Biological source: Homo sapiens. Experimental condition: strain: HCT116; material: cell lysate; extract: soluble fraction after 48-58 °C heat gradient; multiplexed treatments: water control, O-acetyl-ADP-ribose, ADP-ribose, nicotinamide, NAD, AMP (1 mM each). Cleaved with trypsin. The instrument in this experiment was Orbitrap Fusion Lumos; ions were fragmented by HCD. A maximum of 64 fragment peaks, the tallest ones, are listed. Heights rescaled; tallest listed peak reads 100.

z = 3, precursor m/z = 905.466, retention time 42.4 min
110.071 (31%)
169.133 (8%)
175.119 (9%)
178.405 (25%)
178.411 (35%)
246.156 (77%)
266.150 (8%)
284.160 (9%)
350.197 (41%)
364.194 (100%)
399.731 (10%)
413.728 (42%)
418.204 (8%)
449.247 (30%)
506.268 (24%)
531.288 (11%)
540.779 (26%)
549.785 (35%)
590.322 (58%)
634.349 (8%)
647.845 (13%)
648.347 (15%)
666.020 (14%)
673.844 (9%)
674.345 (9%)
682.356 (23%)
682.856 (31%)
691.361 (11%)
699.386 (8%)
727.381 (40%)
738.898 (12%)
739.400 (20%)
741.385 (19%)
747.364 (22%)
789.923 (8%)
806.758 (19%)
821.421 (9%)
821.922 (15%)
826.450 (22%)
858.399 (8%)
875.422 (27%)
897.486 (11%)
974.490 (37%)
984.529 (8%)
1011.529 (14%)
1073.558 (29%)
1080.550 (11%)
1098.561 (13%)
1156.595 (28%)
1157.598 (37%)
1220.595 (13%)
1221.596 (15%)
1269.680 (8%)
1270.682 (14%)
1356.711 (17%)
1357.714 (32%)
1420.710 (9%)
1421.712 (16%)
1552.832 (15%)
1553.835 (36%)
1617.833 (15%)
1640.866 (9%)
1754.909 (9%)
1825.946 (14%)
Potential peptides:
1) [TMTpro]-NGNHVANSPVSIM[Oxidation]VVQSEIGDAR (confidence 99%)
Molecular formula: C107[13C]7H189N33[15N]2O39S | Matched intensity: 74% | Bonds covered: 17 of 22 | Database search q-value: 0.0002 | Source protein: Filamin-B (FLNB, O75369) | Organism: Homo sapiens | Residues the ladder does not order: N1-N3, P9-V10, S17-E18, G20-D21
Peak annotations: 110.071 is imm(H); 175.119 is y1; 246.156 is y2; 266.150 is y5++; 284.160 is int. SPV; 364.194 is b4++; 413.728 is b5++; 418.204 is y4; 449.247 is b6++; 506.268 is b7++; 531.288 is y5; 540.779 is b8-H2O++; 549.785 is b8++; 590.322 is b3; 647.845 is b10++; 648.347 is b10++ iso1; 682.356 is b11-H2O++; 682.856 is b11-H2O++ iso1; 691.361 is b11++; 699.386 is a4; 727.381 is b4; 738.898 is b12-H2O++; 739.400 is b12-H2O++ iso1; 747.364 is y7; 821.421 is b13++; 821.922 is b13++ iso1; 826.450 is b5; 858.399 is y8-NH3; 875.422 is y8; 897.486 is b6; 974.490 is y9; 1011.529 is b7; 1073.558 is y10; 1080.550 is b8-H2O; 1098.561 is b8; 1156.595 is y11-CH4SO; 1157.598 is y11-CH4SO iso1; 1220.595 is y11; 1221.596 is y11 iso1; 1269.680 is y12-CH4SO; 1356.711 is y13-CH4SO; 1420.710 is y13; 1552.832 is y15-CH4SO